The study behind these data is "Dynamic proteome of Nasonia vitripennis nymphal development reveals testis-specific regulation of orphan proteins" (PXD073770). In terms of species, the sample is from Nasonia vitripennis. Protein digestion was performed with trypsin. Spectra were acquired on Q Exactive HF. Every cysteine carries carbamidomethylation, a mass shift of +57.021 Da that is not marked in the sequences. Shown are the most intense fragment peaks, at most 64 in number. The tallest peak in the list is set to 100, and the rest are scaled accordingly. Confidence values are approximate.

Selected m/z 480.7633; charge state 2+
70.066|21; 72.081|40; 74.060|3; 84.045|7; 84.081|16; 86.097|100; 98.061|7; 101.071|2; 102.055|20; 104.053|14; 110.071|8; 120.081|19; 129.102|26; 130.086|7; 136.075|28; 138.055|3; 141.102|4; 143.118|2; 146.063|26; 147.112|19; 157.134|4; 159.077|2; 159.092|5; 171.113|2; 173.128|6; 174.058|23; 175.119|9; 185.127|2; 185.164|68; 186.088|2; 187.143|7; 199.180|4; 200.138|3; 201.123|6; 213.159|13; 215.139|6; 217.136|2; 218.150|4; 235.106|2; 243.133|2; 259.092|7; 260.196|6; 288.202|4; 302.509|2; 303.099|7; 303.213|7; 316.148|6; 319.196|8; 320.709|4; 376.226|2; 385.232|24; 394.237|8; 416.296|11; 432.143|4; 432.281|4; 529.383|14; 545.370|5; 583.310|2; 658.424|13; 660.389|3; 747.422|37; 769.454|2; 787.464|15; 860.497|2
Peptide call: (+42.01)-MEEIIRK 0.99
Mods: acetylation on the N-terminus
Theoretical neutral mass: 959.5110 Da
Bonds covered: 6 of 6
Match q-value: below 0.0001
Order not fixed by the main ion series: none
Peak annotations: 84.045 -> E-H2O immonium, 84.081 -> K-NH3 immonium, 86.097 -> L/I immonium, 102.055 -> E immonium, 104.053 -> M immonium, 129.102 -> y1-H2O, 130.086 -> y1-NH3, 146.063 -> a1, 147.112 -> y1, 174.058 -> b1, 215.139 -> internal EI-CO, 243.133 -> internal EI, 259.092 -> internal EE, 303.099 -> b2, 303.213 -> y2, 320.709 -> y5-H2O++, 385.232 -> y6-H2O++, 394.237 -> y6++, 416.296 -> y3, 432.143 -> b3, 529.383 -> y4, 658.424 -> y5, 769.454 -> y6-H2O, 787.464 -> y6
Another precursor seems to contribute: VISDILTAK (2+, m/z 480.29): 213.159 -> b2, 218.150 -> y2, 319.196 -> y3, 432.281 -> y4, 660.389 -> y6, 747.422 -> y7